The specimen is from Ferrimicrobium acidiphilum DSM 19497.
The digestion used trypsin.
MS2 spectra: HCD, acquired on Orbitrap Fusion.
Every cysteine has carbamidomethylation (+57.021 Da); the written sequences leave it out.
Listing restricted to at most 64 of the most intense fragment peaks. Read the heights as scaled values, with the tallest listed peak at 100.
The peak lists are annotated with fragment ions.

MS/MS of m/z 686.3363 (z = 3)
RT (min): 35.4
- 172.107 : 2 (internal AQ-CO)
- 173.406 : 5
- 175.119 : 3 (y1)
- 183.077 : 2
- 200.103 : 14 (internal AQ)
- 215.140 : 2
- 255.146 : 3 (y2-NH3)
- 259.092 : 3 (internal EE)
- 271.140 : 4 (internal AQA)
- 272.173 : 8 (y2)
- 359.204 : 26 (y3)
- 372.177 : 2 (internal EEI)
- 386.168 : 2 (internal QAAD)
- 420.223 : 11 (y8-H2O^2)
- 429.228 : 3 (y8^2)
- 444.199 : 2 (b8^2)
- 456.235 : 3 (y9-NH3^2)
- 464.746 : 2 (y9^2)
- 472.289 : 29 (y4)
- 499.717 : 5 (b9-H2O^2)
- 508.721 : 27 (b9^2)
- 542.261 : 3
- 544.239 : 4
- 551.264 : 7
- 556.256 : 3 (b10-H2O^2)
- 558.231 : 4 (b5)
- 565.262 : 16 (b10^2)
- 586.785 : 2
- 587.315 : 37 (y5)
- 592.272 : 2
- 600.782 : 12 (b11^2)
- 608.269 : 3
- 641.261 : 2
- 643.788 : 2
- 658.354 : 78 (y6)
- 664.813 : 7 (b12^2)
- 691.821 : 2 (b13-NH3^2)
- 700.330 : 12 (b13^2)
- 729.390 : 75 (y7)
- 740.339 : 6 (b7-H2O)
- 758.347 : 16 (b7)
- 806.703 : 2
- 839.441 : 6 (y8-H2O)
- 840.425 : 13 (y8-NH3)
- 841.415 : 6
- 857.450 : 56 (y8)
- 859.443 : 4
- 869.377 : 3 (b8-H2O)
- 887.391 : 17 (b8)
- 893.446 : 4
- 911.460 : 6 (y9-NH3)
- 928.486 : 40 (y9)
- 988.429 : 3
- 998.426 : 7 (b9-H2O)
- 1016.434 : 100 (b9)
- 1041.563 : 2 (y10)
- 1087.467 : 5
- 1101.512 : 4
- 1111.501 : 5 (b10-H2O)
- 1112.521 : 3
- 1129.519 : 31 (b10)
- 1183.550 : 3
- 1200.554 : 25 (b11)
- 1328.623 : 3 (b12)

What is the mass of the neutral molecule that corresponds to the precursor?
Neutral mass = 3 × (m/z − 1.00728) = 2055.987 Da.

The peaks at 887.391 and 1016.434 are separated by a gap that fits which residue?
A difference of 129.043 is observed; it matches glutamate (E), residue mass 129.043.

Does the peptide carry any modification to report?
No, nothing to report.

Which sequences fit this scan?
GFDHTTVEEIAQAADISPR
Confidence: confident

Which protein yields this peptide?
TetR family protein (FEAC_14420, A0A0D8FU48), residues 26 to 44.